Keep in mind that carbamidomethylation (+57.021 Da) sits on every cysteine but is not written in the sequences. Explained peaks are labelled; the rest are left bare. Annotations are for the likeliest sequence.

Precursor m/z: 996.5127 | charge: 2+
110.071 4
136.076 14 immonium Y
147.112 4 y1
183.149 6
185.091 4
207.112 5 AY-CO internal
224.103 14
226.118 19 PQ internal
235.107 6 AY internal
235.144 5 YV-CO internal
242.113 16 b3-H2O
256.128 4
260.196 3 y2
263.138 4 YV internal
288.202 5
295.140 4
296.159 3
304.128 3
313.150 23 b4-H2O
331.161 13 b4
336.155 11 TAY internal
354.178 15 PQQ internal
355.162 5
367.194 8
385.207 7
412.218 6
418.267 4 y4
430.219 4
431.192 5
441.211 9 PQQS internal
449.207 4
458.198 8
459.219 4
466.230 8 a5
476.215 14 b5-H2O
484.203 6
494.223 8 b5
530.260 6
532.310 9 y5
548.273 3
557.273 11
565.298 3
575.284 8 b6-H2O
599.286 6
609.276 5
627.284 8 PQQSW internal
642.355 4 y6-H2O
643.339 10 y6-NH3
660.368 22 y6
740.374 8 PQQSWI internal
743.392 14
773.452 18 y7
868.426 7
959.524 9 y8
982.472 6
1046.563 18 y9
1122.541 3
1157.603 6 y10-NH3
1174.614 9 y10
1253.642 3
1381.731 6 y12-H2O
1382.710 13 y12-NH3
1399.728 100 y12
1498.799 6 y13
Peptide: GTTAYVPQQSWIQNGTIK (prob. 0.99)
Modified residues: none
Calculated monoisotopic mass: 1991.0112 Da
Precursor error: -0.2 ppm
Intensity explained: 72%
Bond coverage: 12 of 17

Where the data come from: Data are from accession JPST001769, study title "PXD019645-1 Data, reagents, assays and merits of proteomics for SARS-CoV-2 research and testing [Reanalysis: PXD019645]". Protein digestion was performed with trypsin. Acquired on Orbitrap Fusion Lumos.